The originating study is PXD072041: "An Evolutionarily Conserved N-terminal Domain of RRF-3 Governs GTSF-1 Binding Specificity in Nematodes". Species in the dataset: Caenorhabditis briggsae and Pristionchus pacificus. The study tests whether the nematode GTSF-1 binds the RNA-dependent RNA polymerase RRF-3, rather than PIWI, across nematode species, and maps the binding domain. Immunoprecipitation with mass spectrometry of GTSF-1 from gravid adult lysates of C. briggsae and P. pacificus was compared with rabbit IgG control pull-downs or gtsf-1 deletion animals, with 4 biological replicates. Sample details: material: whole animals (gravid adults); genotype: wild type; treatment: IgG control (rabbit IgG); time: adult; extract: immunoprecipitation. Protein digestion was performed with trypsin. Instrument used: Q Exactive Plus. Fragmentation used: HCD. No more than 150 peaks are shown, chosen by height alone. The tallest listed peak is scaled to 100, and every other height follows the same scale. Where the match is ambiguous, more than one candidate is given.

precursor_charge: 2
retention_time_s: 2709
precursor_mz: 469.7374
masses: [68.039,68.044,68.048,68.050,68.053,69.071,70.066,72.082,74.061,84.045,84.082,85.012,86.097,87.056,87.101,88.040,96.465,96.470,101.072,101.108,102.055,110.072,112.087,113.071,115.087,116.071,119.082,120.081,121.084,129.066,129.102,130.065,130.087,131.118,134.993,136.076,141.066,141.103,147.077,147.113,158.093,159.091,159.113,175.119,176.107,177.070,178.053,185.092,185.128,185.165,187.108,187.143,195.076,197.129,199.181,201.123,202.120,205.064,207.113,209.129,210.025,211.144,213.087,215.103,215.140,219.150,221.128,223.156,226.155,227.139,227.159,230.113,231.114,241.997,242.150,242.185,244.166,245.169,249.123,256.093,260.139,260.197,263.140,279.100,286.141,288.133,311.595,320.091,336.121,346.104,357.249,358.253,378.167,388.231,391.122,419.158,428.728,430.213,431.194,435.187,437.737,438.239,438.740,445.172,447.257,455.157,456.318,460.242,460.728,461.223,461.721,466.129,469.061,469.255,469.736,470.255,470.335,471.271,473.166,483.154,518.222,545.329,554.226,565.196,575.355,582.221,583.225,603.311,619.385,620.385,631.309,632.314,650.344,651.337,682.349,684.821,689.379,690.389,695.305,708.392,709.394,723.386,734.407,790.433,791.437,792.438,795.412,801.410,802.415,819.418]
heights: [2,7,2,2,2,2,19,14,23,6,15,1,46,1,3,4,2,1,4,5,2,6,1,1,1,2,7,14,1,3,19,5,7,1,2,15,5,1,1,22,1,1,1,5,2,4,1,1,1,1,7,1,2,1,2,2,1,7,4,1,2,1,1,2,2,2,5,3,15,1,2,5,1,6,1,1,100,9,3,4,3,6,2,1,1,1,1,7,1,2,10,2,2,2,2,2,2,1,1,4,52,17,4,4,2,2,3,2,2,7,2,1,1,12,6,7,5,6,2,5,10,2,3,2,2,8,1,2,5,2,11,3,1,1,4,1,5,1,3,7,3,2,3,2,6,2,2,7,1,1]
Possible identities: {"M(ox)GDYVIPK": 0.99}
Precursor mass error: +2.5 ppm; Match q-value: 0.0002; From protein: Cytochrome P450 (WBGene00113077, A0A2A6B2H4); Location: 399-406; Taxon: Pristionchus pacificus
Annotated peaks:
mz,ion
147.113,y1 +K
244.166,y2 +P
357.249,y3 +I
456.318,y4 +V
619.385,y5 +Y
734.407,y6 +D
791.437,y7 +G
205.064,b2 +M(ox)G
320.091,b3 +D
483.154,b4 +Y
582.221,b5 +V
695.305,b6 +I
129.102,y1-H2O
130.087,y1-NH3
226.155,y2-H2O
227.139,y2-NH3
141.066,b2-CH4SO
256.093,b3-CH4SO
419.158,b4-CH4SO
518.222,b5-CH4SO
631.309,b6-CH4SO
177.070,a2
455.157,a4
554.226,a5
437.737,p-CH4SO++
460.728,p-H2O++
461.223,p-NH3++
469.736,p++
211.144,internal IP
263.140,internal YV
279.100,internal DY
336.121,internal GDY
378.167,internal DYV
435.187,internal GDYV
70.066,Imm-P
72.082,Imm-V
84.082,Imm-K-NH3
86.097,Imm-L/I
88.040,Imm-D
101.108,Imm-K
136.076,Imm-Y
87.101,Imm-L/I isotope
227.159,y2-H2O isotope
245.169,y2 isotope
358.253,y3 isotope
438.239,p-CH4SO++ isotope
438.740,p-CH4SO++ 2nd isotope
461.721,p-NH3++ isotope
583.225,b5 isotope
620.385,y5 isotope
632.314,b6-CH4SO isotope
792.438,y7 isotope